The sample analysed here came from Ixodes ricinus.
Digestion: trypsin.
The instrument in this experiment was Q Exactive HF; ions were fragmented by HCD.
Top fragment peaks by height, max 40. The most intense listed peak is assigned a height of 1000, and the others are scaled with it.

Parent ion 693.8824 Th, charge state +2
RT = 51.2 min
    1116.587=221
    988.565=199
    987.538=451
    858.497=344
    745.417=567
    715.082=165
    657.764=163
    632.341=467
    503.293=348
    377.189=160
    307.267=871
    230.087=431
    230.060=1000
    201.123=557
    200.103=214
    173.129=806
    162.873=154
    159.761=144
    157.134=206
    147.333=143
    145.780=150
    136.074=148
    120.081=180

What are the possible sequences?
* SLAQELLETNIR [confident]

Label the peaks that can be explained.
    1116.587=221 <unassigned>
    988.565=199 <unassigned>
    987.538=451 <y8>
    858.497=344 <y7>
    745.417=567 <y6>
    715.082=165 <unassigned>
    657.764=163 <unassigned>
    632.341=467 <y5>
    503.293=348 <y4>
    377.189=160 <unassigned>
    307.267=871 <unassigned>
    230.087=431 <unassigned>
    230.060=1000 <unassigned>
    201.123=557 <b2>
    200.103=214 <internal AQ>
    173.129=806 <a2>
    162.873=154 <unassigned>
    159.761=144 <unassigned>
    157.134=206 <unassigned>
    147.333=143 <unassigned>
    145.780=150 <unassigned>
    136.074=148 <unassigned>
    120.081=180 <unassigned>